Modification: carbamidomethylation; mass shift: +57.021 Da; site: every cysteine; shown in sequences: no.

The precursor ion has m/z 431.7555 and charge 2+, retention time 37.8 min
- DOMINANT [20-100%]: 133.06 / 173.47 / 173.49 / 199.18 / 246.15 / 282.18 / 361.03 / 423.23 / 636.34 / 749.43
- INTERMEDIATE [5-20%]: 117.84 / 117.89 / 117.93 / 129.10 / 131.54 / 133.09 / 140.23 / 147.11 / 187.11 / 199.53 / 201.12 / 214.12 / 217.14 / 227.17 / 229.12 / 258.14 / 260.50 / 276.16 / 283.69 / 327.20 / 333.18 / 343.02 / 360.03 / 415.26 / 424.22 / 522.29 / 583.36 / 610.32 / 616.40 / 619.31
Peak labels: y1 +K at 147.11, y2 +E at 276.16, y3 +F at 423.23, y4 +V at 522.29, y5 +N at 636.34, y6 +L at 749.43, b2 +IL at 227.17, y1-H2O at 129.10, y2-H2O at 258.14, y5-NH3 at 619.31, a2 at 199.18, internal LNV at 327.20
Possible peptides:
1. ILNVFEK (near certain, 99%)
Elemental formula: C41H67N9O11
Theoretical neutral mass: 861.4960 Da
Explained intensity: 39%
Cleavages seen: 6 of 6
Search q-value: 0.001
Neutral mass: 861.496 Da

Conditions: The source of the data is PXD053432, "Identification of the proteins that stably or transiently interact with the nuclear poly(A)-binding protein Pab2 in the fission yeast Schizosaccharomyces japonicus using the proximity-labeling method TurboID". This sample is of Schizosaccharomyces japonicus origin. Conditions of this sample: material: vegetative cells; genotype: Pab2-TurboID fusion; treatment: bait: Pab2-TurboID proximity labeling; extract: streptavidin enrichment of biotinylated proteins. The peptides result from digestion with trypsin. The fragmentation method was HCD, and the measurements were made on Orbitrap Fusion.